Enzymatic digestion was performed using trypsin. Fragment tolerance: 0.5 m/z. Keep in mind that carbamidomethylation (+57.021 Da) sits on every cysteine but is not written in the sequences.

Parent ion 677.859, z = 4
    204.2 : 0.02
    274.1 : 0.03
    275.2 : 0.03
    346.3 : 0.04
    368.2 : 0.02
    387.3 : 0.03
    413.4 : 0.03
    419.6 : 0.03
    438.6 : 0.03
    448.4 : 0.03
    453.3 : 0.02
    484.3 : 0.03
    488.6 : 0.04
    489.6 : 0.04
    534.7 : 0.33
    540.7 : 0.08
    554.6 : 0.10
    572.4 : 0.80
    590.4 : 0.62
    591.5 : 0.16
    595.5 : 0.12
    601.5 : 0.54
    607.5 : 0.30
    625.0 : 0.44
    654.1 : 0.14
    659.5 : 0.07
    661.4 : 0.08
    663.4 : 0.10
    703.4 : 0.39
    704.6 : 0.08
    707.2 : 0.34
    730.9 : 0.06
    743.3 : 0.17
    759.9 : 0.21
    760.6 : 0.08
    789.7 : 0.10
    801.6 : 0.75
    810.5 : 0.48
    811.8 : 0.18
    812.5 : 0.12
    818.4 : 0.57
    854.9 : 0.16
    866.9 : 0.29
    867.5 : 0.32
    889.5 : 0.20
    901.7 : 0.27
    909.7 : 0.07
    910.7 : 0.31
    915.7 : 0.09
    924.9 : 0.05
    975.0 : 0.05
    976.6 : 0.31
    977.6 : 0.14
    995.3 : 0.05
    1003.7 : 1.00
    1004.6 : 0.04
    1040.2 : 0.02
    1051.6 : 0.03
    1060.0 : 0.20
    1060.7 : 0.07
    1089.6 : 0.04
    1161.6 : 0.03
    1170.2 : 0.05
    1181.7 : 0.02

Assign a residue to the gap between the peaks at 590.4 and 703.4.
The gap equals 113.0 and corresponds to leucine or isoleucine (L/I), which has a residue mass of 113.1.

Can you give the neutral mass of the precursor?
It comes to 2707.407 Da, via (m/z − 1.00728) × 4.

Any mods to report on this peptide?
No modifications to list.

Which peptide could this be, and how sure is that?
1. KFNSDASKEEGIVLTISADLPFAQK (prob. 99%)

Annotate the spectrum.
275.2 [y2] | 346.3 [y3] | 590.4 [y5] | 591.5 [y5 isotope] | 607.5 [b17(3+)] | 654.1 [b12(2+) or y18(3+)] | 663.4 [b6] | 703.4 [y6] | 707.2 [b20(3+)] | 759.9 [b14(2+)] | 801.6 [b15-H2O(2+)] | 810.5 [b15(2+)] | 811.8 [y23(3+)] | 818.4 [y7] | 854.9 [b24(3+) or y24-H2O(3+)] | 866.9 [b16(2+)] | 889.5 [y8] | 901.7 [b17-H2O(2+)] | 910.7 [b17(2+)] | 976.6 [y9] | 977.6 [y9 isotope] | 1003.7 [b19(2+)] | 1060.0 [b20(2+)] | 1089.6 [y10]

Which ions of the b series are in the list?
b6, b14, b15, b16, b17, b19 and b20.